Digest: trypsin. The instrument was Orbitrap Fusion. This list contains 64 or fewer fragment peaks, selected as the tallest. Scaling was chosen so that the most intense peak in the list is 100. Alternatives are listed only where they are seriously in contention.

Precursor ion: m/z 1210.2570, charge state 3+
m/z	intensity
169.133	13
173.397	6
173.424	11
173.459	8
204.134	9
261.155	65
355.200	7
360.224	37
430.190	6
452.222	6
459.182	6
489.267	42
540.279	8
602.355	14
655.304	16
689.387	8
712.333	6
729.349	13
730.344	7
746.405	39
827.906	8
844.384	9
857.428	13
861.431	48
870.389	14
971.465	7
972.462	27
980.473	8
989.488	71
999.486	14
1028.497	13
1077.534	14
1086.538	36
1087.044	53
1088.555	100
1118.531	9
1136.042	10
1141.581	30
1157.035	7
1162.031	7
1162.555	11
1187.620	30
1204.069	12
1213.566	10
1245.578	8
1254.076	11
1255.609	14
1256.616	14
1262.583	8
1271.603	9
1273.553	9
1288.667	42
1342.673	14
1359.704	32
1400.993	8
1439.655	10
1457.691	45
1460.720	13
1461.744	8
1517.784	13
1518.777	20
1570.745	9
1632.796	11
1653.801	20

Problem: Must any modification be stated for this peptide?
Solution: None.

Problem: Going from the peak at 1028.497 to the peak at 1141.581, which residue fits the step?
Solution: A gap of 113.084 fits leucine or isoleucine (L/I), residue mass 113.084.

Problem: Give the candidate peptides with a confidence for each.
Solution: ALGTGVDKDGNINSDPVGTNADGTATVVQDGSIEVGGK [99%]

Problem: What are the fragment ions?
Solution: 204.134: y2, 261.155: y3, 355.200: int(PVGT), 360.224: y4, 430.190: int(INSD), 489.267: y5, 540.279: int(PVGTNA), 602.355: y6, 689.387: y7, 729.349: b15++, 746.405: y8, 857.428: b9, 861.431: y9, 971.465: y10-H2O, 972.462: y10-NH3, 989.488: y10, 1028.497: b11, 1077.534: y23-H2O++, 1086.538: y23++, 1087.044: y23++ M+1, 1088.555: y11, 1141.581: b12, 1162.031: b25-H2O++, 1162.555: b25-NH3++, 1187.620: y12, 1255.609: b13, 1256.616: b13 M+1, 1262.583: b27-NH3++, 1288.667: y13, 1342.673: b14, 1359.704: y14, 1439.655: b15-H2O, 1457.691: b15, 1517.784: y16, 1518.777: y16 M+1, 1570.745: b33++, 1632.796: y17, 1653.801: b17